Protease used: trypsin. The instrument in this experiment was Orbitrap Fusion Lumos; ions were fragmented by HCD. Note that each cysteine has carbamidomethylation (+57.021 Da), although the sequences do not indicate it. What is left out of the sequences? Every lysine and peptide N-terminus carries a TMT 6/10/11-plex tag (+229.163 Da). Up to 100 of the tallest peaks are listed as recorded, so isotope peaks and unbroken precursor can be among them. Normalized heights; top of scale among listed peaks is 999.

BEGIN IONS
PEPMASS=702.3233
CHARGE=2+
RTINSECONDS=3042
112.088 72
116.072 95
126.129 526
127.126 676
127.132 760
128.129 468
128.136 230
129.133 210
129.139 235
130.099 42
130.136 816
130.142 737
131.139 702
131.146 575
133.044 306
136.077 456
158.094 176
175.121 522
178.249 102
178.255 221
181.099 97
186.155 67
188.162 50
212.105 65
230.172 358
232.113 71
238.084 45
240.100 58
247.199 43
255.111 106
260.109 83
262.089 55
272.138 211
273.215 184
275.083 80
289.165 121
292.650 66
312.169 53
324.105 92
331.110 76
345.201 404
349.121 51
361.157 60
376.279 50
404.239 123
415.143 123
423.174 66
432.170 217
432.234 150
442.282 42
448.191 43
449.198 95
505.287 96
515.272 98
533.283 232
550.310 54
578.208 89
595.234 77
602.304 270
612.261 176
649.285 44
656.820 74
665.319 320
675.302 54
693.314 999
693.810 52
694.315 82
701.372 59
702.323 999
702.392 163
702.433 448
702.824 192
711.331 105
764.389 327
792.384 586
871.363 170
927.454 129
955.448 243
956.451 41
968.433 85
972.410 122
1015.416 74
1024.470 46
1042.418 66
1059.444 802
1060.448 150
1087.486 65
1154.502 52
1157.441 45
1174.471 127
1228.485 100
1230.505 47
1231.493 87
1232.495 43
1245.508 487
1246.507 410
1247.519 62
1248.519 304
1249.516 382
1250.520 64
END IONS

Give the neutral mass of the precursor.
1402.632 Da, where the mass equals 2 times (m/z − 1.00728).

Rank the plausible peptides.
  DSTCVYCNR, secure, 99%

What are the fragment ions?
y1 = 175.121, y2 = 289.165, y3 = 449.198, y4 = 612.261, y5 = 711.331, y6 = 871.363, y7 = 972.410, y8 = 1059.444, b1 = 345.201, b2 = 432.234, b3 = 533.283, b4 = 693.314, b5 = 792.384, b6 = 955.448, y1-NH3 = 158.094, y2-NH3 = 272.138, y3-NH3 = 432.170, y4-NH3 = 595.234, y8-NH3 = 1042.418, b3-H2O = 515.272, b4-H2O = 675.302, a2 = 404.239, a3 = 505.287, a4 = 665.319, a5 = 764.389, a6 = 927.454, parent(2+) = 702.323, internal-CV-CO = 232.113, internal-CV = 260.109, internal-TC = 262.089, internal-CN = 275.083, internal-YC = 324.105, internal-STC-H2O = 331.110, internal-STC = 349.121, internal-TCV = 361.157, internal-CVY = 423.174, internal-STCV = 448.191, R-NH3 immonium = 112.088, C(cam) immonium = 133.044, Y immonium = 136.077, cleaved tag = 230.172, reporter = 126.129, reporter = 127.126, reporter = 127.132, reporter = 128.129, reporter = 128.136, reporter = 129.133, reporter = 129.139, reporter = 130.136, reporter = 130.142, reporter = 131.139, reporter = 131.146, b4 13C = 694.315, parent(2+) 13C = 702.824, b6 13C = 956.451, y8 13C = 1060.448

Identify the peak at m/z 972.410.
Ion y7 is the peak at m/z 972.410: the last 7 residues (TCVYCNR), charge 1+.

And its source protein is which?
4Fe-4S ferredoxin, iron-sulphur binding, conserved site (Dhaf_3777, B8FRN3), residues 188 to 196.

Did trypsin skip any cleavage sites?
Zero missed sites.

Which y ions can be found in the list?
y1, y2, y3, y4, y5, y6, y7 and y8.